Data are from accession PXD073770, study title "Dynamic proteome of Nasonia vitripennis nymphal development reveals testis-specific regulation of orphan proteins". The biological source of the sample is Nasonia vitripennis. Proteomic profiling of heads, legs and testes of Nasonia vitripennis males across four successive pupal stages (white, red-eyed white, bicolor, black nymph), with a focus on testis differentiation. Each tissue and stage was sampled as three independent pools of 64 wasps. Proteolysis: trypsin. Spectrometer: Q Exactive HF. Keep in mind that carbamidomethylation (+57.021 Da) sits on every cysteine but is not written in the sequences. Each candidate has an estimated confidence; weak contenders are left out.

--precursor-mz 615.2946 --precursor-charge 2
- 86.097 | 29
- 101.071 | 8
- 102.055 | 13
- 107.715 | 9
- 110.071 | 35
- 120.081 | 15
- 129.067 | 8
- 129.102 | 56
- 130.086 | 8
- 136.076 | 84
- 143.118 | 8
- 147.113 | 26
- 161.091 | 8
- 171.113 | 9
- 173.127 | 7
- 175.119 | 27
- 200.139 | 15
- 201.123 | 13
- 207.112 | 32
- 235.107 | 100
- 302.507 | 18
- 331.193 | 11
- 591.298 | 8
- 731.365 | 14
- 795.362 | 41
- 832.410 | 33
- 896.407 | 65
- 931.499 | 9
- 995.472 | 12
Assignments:
| m/z | ion |
|---|---|
| 102.055 | immonium E |
| 136.076 | immonium Y |
| 143.118 | int AV-CO |
| 171.113 | int AV |
| 173.127 | int VT-CO |
| 175.119 | y1 |
| 201.123 | int VT |
| 207.112 | a2 |
| 235.107 | b2 |
| 591.298 | y5 |
| 731.365 | y7-CH4SO |
| 795.362 | y7 |
| 832.410 | y8-CH4SO |
| 896.407 | y8 |
| 995.472 | y9 |
Ranking:
* YAVTGM[Oxidation]TESVR: 0.99
Mass error: -0.9 ppm | Share of listed intensity explained: 65% | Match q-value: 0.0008 | Protein: Uncharacterized protein (A0A7M7GA16) | Residues: 197-207 | Taxon: Nasonia vitripennis | Neutral mass: 1228.575 Da | Order taken from the database: Y1-A2, G5-M6, T7-V10